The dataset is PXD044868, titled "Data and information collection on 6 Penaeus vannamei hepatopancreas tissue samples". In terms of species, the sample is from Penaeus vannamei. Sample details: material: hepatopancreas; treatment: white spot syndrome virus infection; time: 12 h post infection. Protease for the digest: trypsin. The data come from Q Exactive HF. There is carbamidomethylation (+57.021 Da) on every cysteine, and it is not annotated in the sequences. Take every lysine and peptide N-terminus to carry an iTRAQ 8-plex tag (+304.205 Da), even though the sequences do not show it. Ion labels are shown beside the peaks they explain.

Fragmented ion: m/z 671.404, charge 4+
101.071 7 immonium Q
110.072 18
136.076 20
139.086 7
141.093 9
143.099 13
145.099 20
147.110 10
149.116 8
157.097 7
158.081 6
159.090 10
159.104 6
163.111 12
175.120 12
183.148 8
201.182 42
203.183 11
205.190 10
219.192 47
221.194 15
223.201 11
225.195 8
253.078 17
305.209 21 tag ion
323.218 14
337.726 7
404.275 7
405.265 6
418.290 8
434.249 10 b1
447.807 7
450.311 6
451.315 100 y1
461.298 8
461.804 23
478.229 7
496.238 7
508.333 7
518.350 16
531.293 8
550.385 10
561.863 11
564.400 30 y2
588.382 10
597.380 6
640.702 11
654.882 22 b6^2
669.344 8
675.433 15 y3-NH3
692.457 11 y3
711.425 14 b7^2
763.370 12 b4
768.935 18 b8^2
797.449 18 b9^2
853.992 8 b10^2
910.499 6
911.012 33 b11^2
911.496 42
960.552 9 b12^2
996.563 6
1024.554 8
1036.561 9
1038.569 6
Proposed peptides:
1. EEEAIKLDGLNVAQIK, 99%
PTMs: only the fixed ones
Elemental formula: C98[13C]21H204N29[15N]3O36
Intensity explained: 36%
Bonds covered: 12 of 15
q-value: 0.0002
Measured neutral mass: 2681.587 Da